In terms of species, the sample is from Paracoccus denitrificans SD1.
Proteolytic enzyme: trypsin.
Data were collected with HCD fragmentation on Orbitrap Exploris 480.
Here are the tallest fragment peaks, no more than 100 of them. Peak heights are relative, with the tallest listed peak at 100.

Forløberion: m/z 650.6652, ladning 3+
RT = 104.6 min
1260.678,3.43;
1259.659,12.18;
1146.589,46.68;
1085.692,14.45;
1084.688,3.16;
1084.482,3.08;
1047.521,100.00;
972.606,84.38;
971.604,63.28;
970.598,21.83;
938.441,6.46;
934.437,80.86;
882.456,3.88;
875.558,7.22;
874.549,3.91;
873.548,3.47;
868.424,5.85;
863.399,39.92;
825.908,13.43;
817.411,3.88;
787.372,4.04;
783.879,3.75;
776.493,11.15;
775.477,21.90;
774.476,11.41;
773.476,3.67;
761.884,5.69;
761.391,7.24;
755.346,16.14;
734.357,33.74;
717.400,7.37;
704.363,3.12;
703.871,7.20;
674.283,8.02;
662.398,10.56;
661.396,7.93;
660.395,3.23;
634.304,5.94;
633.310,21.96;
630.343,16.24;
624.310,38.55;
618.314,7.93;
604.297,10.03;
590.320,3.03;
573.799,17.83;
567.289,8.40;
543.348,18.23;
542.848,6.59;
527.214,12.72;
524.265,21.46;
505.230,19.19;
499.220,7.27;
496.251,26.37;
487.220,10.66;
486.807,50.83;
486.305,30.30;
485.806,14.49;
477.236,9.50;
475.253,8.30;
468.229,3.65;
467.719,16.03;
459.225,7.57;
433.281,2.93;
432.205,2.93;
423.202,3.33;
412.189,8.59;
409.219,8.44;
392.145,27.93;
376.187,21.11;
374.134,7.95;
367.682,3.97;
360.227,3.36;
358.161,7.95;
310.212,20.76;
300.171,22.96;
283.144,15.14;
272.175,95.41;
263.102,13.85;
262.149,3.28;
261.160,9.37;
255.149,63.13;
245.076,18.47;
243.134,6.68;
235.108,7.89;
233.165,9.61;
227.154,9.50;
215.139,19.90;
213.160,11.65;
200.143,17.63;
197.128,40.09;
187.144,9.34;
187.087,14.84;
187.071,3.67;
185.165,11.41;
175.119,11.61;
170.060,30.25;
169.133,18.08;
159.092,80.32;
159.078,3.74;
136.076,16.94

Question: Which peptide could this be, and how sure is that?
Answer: WLEDFLVLAETHSFSR - 99%

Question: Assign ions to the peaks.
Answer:
m/z 175.12: y1
m/z 262.15: y2
m/z 409.22: y3
m/z 496.25: y4
m/z 633.31: y5
m/z 734.36: y6
m/z 367.68: y6 2+
m/z 863.40: y7
m/z 432.21: y7 2+
m/z 934.44: y8
m/z 467.72: y8 2+
m/z 1047.52: y9
m/z 524.27: y9 2+
m/z 1146.59: y10
m/z 573.80: y10 2+
m/z 630.34: y11 2+
m/z 703.87: y12 2+
m/z 761.39: y13 2+
m/z 825.91: y14 2+
m/z 882.46: y15 2+
m/z 300.17: b2
m/z 423.20: y7-H2O 2+
m/z 272.18: a2
m/z 358.16: internal-LED
m/z 360.23: internal-FLV
m/z 374.13: internal-EDF-H2O
m/z 376.19: internal-DFL
m/z 392.15: internal-EDF
m/z 475.25: internal-DFLV
m/z 505.23: internal-LEDF
m/z 159.09: imm. W

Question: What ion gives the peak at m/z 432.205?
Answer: m/z 432.205, ion y7 2+, the last 7 residues (ETHSFSR), charge 2+.

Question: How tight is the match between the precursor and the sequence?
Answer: The calculated value is m/z 650.6634, and the resulting error is +2.8 ppm.

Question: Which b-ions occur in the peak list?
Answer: b2.